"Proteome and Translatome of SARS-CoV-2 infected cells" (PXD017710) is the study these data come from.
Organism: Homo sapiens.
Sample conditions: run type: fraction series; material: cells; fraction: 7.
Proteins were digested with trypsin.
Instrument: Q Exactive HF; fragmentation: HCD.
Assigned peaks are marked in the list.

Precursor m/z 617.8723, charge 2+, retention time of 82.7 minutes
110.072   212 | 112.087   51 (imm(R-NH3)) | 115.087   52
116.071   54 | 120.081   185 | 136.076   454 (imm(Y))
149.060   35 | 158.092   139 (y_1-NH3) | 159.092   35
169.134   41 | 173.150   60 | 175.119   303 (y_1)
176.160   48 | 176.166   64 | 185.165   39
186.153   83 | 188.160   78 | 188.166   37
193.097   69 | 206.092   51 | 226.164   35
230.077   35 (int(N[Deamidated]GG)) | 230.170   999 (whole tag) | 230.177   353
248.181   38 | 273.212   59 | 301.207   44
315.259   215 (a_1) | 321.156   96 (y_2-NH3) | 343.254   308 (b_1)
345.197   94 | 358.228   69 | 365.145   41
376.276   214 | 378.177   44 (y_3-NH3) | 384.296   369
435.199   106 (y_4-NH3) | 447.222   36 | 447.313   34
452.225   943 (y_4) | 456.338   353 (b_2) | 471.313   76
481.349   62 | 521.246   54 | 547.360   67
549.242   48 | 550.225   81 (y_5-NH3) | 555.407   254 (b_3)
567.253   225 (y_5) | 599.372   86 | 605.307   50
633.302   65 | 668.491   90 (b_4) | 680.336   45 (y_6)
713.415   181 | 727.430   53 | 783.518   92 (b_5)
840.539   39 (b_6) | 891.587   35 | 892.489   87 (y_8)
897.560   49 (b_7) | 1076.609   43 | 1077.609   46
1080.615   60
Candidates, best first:
#1 [TMT6plex]-ILVLN[Deamidated]GGYR (99%)
Mods: a TMT 6/10/11-plex tag on the N-terminus and deamidation on N5; Calculated monoisotopic mass: 1233.7284 Da; Intensity explained: 59%; Cleavages seen: 8 of 8; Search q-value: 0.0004; Protein: DNA/RNA-binding protein KIN17 (KIN, O60870); Position in protein: 343-351; Species: Homo sapiens; Neutral mass: 1233.730 Da; Residues the ladder does not order: none